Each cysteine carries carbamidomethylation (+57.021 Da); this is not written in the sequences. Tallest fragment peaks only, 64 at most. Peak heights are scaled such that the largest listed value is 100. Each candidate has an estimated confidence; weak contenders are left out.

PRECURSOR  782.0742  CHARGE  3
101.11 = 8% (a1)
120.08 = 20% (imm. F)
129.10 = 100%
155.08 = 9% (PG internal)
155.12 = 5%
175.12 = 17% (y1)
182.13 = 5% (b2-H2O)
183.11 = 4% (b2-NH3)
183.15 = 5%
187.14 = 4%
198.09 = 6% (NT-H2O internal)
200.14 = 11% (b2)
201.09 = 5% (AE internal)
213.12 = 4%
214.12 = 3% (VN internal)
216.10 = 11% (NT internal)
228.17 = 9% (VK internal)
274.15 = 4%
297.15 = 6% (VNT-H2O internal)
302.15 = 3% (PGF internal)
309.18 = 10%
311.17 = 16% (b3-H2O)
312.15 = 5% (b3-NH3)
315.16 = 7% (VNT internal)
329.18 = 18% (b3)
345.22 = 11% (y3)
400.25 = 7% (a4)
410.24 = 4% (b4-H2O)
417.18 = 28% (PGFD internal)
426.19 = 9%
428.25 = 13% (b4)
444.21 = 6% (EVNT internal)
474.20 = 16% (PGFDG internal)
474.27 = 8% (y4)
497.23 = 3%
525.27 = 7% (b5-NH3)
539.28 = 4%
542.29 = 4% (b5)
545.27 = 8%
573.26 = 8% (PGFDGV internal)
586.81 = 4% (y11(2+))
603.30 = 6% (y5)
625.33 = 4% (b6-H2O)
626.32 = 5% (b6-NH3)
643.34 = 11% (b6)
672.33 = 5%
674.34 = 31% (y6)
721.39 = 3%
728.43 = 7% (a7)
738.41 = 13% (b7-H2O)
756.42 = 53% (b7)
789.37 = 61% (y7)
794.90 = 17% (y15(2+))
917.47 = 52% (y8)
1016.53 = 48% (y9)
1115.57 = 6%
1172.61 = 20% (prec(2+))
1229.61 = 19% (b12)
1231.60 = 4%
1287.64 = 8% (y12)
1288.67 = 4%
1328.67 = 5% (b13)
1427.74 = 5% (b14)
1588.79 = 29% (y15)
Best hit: KAEVNTIPGFDGVVKDAEEAVR
Probability correct: 0.99
Molecular formula: C102H166N28O35; Cleavages seen: 17 of 21; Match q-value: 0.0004; Taxon: Homo sapiens; Precursor neutral mass: 2343.201 Da; Residues the ladder does not order: K1-A2, P8-F10, A20-V21

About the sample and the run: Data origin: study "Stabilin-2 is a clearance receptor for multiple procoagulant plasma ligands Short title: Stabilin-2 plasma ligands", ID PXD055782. The sample comes from Homo sapiens. Sample conditions: material: cultured cells incubated with human plasma; treatment: human plasma and biotin (TurboID proximity labeling); extract: streptavidin pull-down of biotinylated proteins. The enzyme used for digestion was trypsin. Instrument: Q Exactive, HCD.